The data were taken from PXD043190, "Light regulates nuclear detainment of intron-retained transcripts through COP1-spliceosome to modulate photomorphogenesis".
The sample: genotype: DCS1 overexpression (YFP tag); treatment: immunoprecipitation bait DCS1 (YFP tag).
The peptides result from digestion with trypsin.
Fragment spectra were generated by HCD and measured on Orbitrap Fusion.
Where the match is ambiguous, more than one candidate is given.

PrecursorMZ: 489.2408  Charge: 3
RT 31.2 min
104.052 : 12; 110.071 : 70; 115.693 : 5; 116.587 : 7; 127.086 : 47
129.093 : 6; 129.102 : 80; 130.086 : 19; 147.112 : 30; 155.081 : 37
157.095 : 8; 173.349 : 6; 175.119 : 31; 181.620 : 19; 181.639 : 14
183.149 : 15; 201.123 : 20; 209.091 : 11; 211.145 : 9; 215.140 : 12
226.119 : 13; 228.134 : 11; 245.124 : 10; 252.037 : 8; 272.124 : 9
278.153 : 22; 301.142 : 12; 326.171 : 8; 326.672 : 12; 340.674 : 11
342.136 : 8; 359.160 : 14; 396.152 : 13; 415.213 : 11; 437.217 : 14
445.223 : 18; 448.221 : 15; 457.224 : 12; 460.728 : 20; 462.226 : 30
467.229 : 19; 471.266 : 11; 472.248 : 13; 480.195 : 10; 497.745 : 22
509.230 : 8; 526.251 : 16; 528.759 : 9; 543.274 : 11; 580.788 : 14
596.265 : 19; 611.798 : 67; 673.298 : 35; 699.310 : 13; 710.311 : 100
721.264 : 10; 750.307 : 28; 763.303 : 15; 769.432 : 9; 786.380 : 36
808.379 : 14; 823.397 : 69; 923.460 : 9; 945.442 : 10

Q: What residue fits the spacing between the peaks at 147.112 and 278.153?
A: The gap amounts to 131.041; the matching residue is methionine (M) at residue mass 131.040.

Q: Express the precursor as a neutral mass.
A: Neutral mass: 1464.701 Da; formula: (m/z − 1.00728) × 3.

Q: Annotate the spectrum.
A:
ion	m/z
imm(M)	104.052
imm(H)	110.071
y1-H2O	129.102
y1-NH3	130.086
y1	147.112
b2-H2O	226.119
y2	278.153
b6++	340.674
b3-NH3	342.136
b3	359.160
int. EEH	396.152
y3	415.213
int. DLAH	437.217
y7++	462.226
b4	472.248
y8++	497.745
b9++	526.251
b5	543.274
y10++	611.798
y5	673.298
y6	786.380

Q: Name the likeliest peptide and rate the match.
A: DKDLAHIEEHMK (confidence 99%)

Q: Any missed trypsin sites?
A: Yes; the enzyme missed 1, after K2.